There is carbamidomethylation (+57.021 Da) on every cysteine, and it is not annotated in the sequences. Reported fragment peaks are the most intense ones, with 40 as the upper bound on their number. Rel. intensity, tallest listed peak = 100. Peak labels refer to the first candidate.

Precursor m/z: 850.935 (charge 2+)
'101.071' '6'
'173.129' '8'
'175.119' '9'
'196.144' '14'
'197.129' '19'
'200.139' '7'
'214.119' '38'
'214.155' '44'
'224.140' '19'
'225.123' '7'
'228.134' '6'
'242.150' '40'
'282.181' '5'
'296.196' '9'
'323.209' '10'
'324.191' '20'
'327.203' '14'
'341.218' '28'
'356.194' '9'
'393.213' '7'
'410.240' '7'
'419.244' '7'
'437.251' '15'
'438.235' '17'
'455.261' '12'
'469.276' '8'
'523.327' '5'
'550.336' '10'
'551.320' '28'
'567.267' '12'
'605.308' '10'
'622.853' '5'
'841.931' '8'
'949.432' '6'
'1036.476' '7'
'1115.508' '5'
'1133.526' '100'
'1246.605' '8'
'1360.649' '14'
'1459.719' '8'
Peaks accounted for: 175.119 [y1 +R]; 419.244 [y3 +IM]; 605.308 [y5 +GE]; 949.432 [y9]; 1036.476 [y10 +S]; 1133.526 [y11 +P]; 567.267 [y11++]; 1246.605 [y12 +L]; 1360.649 [y13 +N]; 1459.719 [y14 +V]; 242.150 [b2 +QL]; 341.218 [b3 +V]; 455.261 [b4 +N]; 1115.508 [y11-H2O]; 224.140 [b2-H2O]; 225.123 [b2-NH3]; 323.209 [b3-H2O]; 324.191 [b3-NH3]; 437.251 [b4-H2O]; 438.235 [b4-NH3]; 550.336 [b5-H2O]; 551.320 [b5-NH3]; 101.071 [a1]; 214.155 [a2]; 841.931 [p-H2O++]; 200.139 [NL-CO internal]; 214.119 [VN internal]; 228.134 [NL internal]; 327.203 [LVN internal]
Possible identities:
1. QLVNLPSGSAEGEIMR (99%)
Monoisotopic mass: 1699.8563 Da
Share of listed intensity explained: 84%
From protein: Complement C5 isoform X1 (c5, A0A1S3PRG9)
Position in protein: 1014-1029
Organism: Salmo salar
Stretches of unproven order: Q1-L2, G8-E11, G12-E13, I14-M15

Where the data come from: This sample is of Salmo salar origin. The sample: material: blood serum. Enzyme used for proteolysis: trypsin. Acquisition details: instrument Q Exactive, fragmentation HCD.